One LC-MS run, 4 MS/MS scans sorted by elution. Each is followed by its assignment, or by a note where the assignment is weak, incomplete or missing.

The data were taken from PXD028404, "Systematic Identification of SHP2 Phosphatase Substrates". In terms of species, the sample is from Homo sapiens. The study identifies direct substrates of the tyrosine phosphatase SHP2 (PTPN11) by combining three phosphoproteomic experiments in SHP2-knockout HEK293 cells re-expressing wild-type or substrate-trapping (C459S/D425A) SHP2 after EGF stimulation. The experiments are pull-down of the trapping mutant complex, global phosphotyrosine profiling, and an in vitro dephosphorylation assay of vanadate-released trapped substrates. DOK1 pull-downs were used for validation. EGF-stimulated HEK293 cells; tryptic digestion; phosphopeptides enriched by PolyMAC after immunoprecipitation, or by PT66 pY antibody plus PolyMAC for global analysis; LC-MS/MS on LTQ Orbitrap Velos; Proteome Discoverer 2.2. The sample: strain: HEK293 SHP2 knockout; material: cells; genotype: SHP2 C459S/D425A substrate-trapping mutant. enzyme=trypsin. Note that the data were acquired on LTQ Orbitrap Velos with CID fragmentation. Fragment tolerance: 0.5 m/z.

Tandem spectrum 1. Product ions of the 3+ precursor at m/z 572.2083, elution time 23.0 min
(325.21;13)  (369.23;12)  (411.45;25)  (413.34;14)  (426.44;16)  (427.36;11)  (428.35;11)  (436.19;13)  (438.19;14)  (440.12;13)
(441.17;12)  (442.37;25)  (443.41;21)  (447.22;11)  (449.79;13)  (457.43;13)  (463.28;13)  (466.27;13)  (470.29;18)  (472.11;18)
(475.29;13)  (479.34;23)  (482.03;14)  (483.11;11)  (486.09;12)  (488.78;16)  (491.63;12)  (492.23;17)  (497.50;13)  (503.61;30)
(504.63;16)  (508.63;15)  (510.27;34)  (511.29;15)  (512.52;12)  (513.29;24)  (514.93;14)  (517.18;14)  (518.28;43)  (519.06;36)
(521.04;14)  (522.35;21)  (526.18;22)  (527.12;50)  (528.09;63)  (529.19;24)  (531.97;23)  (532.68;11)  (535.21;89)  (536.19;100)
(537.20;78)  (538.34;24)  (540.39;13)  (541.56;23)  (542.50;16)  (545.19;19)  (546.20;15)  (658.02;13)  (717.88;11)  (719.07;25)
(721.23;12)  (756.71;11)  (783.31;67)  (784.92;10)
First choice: unidentified

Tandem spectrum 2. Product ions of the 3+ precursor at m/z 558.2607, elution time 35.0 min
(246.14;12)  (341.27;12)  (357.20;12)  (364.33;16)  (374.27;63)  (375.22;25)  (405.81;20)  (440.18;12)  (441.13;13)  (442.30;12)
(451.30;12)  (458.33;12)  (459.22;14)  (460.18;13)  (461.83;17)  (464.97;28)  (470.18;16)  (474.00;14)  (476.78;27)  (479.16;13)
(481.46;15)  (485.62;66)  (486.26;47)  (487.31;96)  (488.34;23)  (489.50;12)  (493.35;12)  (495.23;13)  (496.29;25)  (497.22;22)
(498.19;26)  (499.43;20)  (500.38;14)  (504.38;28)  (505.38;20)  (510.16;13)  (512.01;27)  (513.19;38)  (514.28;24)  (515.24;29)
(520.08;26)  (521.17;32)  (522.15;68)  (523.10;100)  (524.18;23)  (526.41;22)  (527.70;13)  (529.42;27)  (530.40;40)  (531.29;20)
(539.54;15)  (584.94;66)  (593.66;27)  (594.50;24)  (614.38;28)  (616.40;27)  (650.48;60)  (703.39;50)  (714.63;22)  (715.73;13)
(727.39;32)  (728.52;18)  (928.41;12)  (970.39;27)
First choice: ARQEELY(+79.97)SELQAR
ID confidence: 0.95
Theoretical neutral mass: 1671.7618 Da
Precursor mass error: -0.9 ppm
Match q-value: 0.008
Source protein: Plectin (PLEC, Q15149)
Fragment annotation: {"y2": 246.14, "y3-17": 357.20, "b6^2+": 364.33, "y3": 374.27, "y7^2+": 474.00, "b7^2+": 485.62, "y4": 487.31, "y4 isotope": 488.34, "b8^2+": 529.42, "y8^2+": 530.40, "b9-18^2+": 584.94, "b5": 614.38, "y5": 616.40, "b10^2+": 650.48, "y6": 703.39, "b11^2+ or y11-18^2+": 714.63, "b6": 727.39, "b6 isotope": 728.52, "b7": 970.39}

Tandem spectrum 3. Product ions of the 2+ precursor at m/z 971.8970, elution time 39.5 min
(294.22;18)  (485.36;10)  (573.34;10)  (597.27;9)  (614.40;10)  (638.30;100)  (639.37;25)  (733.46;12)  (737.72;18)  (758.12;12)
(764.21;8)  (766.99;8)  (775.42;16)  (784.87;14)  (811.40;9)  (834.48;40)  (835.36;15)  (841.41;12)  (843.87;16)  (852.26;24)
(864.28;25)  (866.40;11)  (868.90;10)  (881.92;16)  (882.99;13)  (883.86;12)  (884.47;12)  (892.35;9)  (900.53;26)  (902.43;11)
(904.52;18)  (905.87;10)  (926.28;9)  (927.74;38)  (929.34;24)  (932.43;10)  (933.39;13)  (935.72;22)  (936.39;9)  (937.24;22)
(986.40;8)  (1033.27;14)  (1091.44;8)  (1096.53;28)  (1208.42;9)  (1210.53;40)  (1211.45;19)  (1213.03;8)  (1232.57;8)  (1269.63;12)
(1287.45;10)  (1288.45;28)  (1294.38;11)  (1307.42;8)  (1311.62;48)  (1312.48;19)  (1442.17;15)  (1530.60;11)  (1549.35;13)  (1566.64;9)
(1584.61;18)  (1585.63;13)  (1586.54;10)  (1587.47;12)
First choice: GSLTGSETDNEDVY(+79.97)TFK
ID confidence: 0.95
Theoretical neutral mass: 1941.7881 Da
Precursor mass error: -4.5 ppm
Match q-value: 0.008
Source protein: GRB2-associated-binding protein 2 (GAB2, Q9UQC2)
Fragment annotation: {"y2": 294.22, "b6-18": 485.36, "b7-18": 614.40, "y4": 638.30, "y4 isotope": 639.37, "b8": 733.46, "y12^2+": 764.21, "y14-18^2+ or y6-18": 834.48, "y6": 852.26, "b11": 1091.44, "y9": 1210.53, "y9 isotope": 1211.45, "y10": 1311.62, "y10 isotope": 1312.48, "b14-18": 1530.60, "y13-18": 1566.64, "y13": 1584.61, "y13 isotope": 1585.63}

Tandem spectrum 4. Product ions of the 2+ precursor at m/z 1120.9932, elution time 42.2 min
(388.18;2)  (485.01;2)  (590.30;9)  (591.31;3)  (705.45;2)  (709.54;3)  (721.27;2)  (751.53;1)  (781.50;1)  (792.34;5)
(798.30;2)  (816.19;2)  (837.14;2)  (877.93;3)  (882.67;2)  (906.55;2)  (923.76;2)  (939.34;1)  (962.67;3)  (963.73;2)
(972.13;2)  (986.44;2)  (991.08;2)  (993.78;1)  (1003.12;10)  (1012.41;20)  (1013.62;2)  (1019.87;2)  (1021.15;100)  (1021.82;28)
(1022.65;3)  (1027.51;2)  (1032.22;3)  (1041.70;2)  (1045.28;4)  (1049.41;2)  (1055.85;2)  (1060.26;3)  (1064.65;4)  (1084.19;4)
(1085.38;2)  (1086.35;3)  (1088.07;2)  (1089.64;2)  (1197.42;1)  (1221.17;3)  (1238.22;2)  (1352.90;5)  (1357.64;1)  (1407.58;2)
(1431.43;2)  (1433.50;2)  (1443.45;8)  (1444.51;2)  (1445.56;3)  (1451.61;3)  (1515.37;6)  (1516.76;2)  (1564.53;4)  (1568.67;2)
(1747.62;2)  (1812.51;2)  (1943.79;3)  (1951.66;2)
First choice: LSPPSSSAASSY(+79.97)SFSDLNSTR
ID confidence: 0.65
Competing matches: LSPPSSSAASS(+79.97)YSFSDLNSTR (0.15); LSPPSSSAAS(+79.97)SYSFSDLNSTR (0.10)
Same sequence; the site is what is uncertain.
Source protein: Emerin (EMD, P50402)
Fragment annotation, taking the likeliest candidate: {"y5": 590.30, "y5 isotope": 591.31, "y7": 792.34, "y15^2+": 837.14, "y19-18^2+ or y19-17^2+": 1012.41, "y19^2+": 1021.15, "y20^2+": 1064.65, "y12": 1443.45, "y12 isotope": 1444.51, "y18": 1943.79}